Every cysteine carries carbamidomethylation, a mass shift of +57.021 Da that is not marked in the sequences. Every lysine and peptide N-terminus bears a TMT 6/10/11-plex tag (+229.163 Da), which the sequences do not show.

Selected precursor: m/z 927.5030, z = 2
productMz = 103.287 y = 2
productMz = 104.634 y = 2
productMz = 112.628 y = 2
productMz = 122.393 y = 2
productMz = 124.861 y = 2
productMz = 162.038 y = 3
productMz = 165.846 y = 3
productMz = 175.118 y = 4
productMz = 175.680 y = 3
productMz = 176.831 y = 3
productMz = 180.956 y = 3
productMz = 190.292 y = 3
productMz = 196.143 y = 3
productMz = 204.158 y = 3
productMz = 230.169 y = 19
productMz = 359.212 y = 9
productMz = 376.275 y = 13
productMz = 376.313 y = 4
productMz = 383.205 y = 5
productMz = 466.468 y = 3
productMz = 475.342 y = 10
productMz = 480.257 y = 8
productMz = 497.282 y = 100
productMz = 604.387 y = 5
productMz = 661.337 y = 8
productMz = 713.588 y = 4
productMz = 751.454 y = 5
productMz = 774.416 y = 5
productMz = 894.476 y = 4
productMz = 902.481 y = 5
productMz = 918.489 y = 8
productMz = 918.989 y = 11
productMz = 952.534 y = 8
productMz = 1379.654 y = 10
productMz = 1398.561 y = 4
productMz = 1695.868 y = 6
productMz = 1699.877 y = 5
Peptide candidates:
* ESGGTLQNSFEVK, probability 99%
PTMs: only the fixed ones
Molecular formula: C75[13C]8H134N18[15N]2O27
Calculated mass: 1852.9936 Da
Mass error: -1.2 ppm
Backbone bonds with an ion: 8 of 12
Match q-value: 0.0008
Peak labels: intact tag 230.169, b1 359.212, y1 376.275, y2 475.342, y3 604.387, b5 661.337, y4 751.454, b6 774.416, b7 902.481, p-H2O++ 918.489, p-NH3++ 918.989, y6 952.534, b11 1379.654

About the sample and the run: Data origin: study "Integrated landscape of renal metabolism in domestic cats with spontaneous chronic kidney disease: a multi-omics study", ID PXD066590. Sample source (organism): Felis catus. Protein cleavage by trypsin. Analysis was carried out on Orbitrap Fusion Lumos.